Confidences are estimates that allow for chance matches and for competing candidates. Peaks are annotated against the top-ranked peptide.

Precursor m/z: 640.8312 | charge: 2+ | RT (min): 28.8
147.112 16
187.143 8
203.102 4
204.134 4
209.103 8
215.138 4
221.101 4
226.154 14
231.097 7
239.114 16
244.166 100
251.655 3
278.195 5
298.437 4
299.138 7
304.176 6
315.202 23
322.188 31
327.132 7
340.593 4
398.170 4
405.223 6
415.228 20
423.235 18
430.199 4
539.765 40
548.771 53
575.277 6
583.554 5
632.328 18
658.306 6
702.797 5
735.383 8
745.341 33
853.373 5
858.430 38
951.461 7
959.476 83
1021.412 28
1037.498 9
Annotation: 147.112 y(1); 244.166 y(2); 415.228 y(4); 745.341 y(7); 858.430 y(8); 959.476 y(9); 548.771 y(10)(2+); 322.188 b(3); 423.235 b(4); 1037.498 b(10); 226.154 y(2)-H2O; 539.765 y(10)-H2O(2+); 304.176 b(3)-H2O; 405.223 b(4)-H2O; 187.143 TL-CO internal; 209.103 AH internal; 215.138 TL internal; 221.101 HT-H2O internal; 239.114 HT internal
Possible sequences: {"LAHTLSQDGNPK": "near certain"}
Molecular formula: C54H89N17O19
Calculated monoisotopic mass: 1279.6521 Da
Precursor mass error: -3.3 ppm
Explained intensity: 75%
Bond coverage: 7 of 11
Measured neutral mass: 1279.648 Da
Residues whose order the peaks leave open: L1-A2, S6-D8, G9-N10

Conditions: The material is from Arabidopsis thaliana. The peptides result from digestion with trypsin.